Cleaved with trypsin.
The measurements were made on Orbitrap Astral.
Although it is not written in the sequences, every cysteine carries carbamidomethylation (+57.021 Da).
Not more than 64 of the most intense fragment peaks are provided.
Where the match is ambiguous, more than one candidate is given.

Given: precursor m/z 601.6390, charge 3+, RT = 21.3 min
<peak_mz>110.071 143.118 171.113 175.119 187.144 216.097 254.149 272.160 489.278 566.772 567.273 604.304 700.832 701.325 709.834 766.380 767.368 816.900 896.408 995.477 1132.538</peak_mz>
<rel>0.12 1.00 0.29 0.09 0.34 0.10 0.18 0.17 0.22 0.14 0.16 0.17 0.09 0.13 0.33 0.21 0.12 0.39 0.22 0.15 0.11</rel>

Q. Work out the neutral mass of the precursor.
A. Subtract 1.00728 from the m/z and multiply the result by 3: 1801.895 Da.

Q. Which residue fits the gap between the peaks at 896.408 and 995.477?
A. The distance between the peaks is 99.069, which fits the residue mass of valine (V), 99.068.

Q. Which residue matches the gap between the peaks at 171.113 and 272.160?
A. The step is 101.047; threonine (T) has residue mass 101.048 and matches it.

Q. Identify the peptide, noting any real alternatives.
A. {"GITINTAHVEYDSNIR": "high"}

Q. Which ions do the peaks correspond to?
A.
  110.07 immonium H
  143.12 a2+
  171.11 b2+
  175.12 y1+
  216.10 internal NT
  254.15 b3-H2O+
  272.16 b3+
  489.28 y4+
  566.77 y9++
  567.27 y9++ isotope
  604.30 y5+
  700.83 y12-H2O++
  709.83 y12++
  766.38 y13++
  767.37 y6+
  816.90 y14++
  896.41 y7+
  995.48 y8+
  1132.54 y9+

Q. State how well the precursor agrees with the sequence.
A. The m/z should be 601.6392 in theory, so the error is -0.4 ppm.